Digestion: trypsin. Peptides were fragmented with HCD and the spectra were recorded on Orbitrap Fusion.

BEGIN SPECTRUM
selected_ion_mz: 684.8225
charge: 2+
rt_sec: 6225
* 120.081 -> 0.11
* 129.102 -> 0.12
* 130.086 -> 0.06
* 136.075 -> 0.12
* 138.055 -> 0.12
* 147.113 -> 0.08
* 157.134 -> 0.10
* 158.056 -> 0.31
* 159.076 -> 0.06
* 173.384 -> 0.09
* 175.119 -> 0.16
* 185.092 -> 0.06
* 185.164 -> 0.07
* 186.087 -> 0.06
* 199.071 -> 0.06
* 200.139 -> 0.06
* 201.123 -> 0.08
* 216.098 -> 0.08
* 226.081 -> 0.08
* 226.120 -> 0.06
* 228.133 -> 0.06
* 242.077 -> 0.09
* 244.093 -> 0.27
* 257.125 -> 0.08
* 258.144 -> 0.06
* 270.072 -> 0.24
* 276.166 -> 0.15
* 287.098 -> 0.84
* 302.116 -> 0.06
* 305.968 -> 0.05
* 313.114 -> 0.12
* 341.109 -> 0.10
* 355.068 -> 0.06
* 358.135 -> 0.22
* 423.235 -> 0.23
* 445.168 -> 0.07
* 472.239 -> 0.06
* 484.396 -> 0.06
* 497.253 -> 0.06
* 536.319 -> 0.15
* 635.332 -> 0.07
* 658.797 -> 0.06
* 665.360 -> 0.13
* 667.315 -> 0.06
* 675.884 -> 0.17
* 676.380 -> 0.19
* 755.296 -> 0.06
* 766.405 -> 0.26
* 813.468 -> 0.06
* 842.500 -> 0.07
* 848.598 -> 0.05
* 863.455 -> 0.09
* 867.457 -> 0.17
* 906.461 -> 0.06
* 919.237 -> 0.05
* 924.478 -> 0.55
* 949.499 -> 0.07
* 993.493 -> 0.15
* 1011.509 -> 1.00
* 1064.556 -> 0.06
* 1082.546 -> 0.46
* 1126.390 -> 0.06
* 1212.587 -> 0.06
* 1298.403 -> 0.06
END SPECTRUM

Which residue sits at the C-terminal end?
It is arginine (R).

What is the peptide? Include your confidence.
1) (+43.01)-NEASGTTELFTR (strong)

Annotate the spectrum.
120.081 imm F, 158.056 b1, 159.076 int AS, 175.119 y1, 216.098 int ASG, 270.072 b2-NH3, 276.166 y2, 287.098 b2, 341.109 b3-NH3, 358.135 b3, 423.235 y3, 445.168 b4, 497.253 y9-H2O 2+, 536.319 y4, 665.360 y5, 766.405 y6, 867.457 y7, 906.461 y8-H2O, 924.478 y8, 993.493 y9-H2O, 1011.509 y9, 1082.546 y10

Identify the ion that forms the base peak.
m/z 1011.509 is labelled y9, which refers to the last 9 residues (SGTTELFTR), charge 1+.

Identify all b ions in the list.
b1, b2, b3 and b4.

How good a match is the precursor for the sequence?
A theoretical m/z of 684.8231 puts the error at -0.9 ppm.